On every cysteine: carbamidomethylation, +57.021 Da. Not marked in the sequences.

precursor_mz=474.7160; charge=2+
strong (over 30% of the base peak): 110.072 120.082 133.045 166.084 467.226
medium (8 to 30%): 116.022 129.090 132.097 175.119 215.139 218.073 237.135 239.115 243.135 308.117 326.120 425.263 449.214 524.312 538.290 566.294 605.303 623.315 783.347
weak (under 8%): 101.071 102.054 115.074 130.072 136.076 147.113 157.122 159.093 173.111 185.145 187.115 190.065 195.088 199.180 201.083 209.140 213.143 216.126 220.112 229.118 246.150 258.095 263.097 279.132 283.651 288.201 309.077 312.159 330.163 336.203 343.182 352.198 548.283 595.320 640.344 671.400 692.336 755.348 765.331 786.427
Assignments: no ion series assigned
Sequence: not identified
Measured neutral mass: 947.417 Da

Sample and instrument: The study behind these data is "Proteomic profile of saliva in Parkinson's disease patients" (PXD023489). The sample was taken from Homo sapiens. Sample details: material: saliva. Enzymatic digestion was performed using trypsin. Spectra were acquired on Q Exactive.